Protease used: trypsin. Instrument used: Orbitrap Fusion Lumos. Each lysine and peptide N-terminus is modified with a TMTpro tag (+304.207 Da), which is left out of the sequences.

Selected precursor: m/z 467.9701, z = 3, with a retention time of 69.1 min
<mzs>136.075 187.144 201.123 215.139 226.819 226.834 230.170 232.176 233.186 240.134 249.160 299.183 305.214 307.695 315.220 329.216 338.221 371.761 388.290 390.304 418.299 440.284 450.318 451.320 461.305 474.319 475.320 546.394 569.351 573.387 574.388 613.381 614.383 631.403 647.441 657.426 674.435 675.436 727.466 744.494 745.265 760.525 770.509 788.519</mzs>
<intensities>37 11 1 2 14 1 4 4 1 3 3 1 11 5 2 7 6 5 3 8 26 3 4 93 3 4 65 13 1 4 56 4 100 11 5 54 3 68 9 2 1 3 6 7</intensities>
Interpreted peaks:
451.32,y1
614.38,y2
307.70,y2^2
727.47,y3
418.30,b1
475.32,b2
574.39,b3
675.44,b4
788.52,b5
299.18,y2-17^2
657.43,b4-18
770.51,b5-18
390.30,a1
546.39,a3
647.44,a4
760.53,a5
187.14,int TI-28
201.12,int VT
215.14,int TI
136.08,immonium Y
305.21,whole tag
Ranking:
1. IGVTIYK 99%
Modified residues: only the fixed ones | Chemical formula: C54[13C]14H114N10[15N]4O16 | Cleavages seen: 6 of 6 | Residues whose order the peaks leave open: none